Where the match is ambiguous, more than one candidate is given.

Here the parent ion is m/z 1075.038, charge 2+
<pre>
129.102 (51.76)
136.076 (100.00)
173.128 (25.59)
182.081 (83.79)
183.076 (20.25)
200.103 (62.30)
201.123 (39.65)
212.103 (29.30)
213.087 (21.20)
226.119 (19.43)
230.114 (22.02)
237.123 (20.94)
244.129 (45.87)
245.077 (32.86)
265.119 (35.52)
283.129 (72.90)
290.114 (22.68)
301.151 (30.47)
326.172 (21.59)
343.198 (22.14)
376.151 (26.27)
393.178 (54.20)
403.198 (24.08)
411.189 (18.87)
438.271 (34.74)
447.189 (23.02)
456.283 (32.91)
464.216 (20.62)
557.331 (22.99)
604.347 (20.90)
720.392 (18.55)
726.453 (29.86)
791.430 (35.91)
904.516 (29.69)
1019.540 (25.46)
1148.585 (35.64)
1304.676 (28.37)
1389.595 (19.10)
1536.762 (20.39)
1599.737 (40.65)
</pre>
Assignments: [(136.076, "imm Y"), (173.128, "SI-CO internal"), (182.081, "y1"), (200.103, "AQ internal"), (201.123, "SI internal"), (212.103, "QT-H2O internal"), (230.114, "QT internal"), (244.129, "DK internal"), (245.077, "DE internal"), (265.119, "y2-H2O"), (283.129, "y2"), (301.151, "AQT internal"), (326.172, "b3-NH3"), (343.198, "b3"), (393.178, "y3-H2O"), (411.189, "y3"), (438.271, "b4-H2O"), (456.283, "b4"), (464.216, "y4-H2O"), (557.331, "b5"), (720.392, "b6"), (791.430, "b7"), (904.516, "b8"), (1019.540, "b9"), (1148.585, "b10"), (1304.676, "b12"), (1536.762, "b14-H2O")]
First choice: VDKLTYALDEVGYSIAQTY
Conf.: almost certain, 99%
Formula: C98H149N21O33
Share of listed intensity explained: 75%
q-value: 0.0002
Observed mass: 2148.061 Da
Specificity: one end was not made by the enzyme
Order not shown by the fragments: V1-K3, V11-G12, Y13-A16

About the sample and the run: The sample was sourced from Prevotella intermedia ATCC 25611 = DSM 20706. Sample conditions: strain: ATCC 25611; medium: brain-heart infusion and tryptic soy broth with hemin, vitamin K and cysteine; time: 24 h growth. enzyme=trypsin. The measurements were made on Orbitrap Fusion Lumos.